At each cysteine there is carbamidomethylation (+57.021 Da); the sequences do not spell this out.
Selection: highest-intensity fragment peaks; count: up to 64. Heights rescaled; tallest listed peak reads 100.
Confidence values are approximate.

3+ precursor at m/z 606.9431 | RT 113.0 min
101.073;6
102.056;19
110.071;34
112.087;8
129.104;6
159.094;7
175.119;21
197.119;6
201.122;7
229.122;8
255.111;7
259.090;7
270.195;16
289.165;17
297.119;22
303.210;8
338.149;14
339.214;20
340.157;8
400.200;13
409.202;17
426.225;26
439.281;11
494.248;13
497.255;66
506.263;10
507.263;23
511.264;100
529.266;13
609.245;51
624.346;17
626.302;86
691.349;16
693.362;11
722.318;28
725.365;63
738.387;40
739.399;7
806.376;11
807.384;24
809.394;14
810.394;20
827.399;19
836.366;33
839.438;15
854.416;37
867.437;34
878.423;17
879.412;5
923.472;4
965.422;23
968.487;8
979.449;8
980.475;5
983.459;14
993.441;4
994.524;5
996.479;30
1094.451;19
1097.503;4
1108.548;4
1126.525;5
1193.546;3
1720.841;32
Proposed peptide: RIS[Phospho]GDINEEVEAHNR, 0.99
Molecular formula: C70H116N25O30P
Mass error: +0.9 ppm
Backbone bonds with an ion: 11 of 14
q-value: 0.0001
Order not shown by the fragments: R1-I2, S3-D5
Assigned peaks: imm(E) at 102.056, imm(H) at 110.071, imm(R-NH3) at 112.087, y1+ at 175.119, internal-DI-CO at 201.122, internal-DI at 229.122, b2+ at 270.195, y2+ at 289.165, internal-EAH at 338.149, b3-H3PO4+ at 339.214, a3+ at 409.202, y3+ at 426.225, y4+ at 497.255, b5-H3PO4+ at 511.264, b5+ at 609.245, b6-H3PO4+ at 624.346, y5+ at 626.302, b6+ at 722.318, y6+ at 725.365, b7-H3PO4+ at 738.387, b7+ at 836.366, y7+ at 854.416, b8-H3PO4+ at 867.437, b8+ at 965.422, y8+ at 983.459, b9-H3PO4+ at 996.479, b9+ at 1094.451, y9+ at 1097.503, y10-NH3+ at 1193.546

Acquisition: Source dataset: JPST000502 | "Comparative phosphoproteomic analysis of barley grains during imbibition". Sample details: organism: Hordeum vulgare; strain: Golden Promise; material: embryo; extract: phosphopeptide enrichment (HAMMOC, titania). Digestion: trypsin. Recorded on TripleTOF 5600.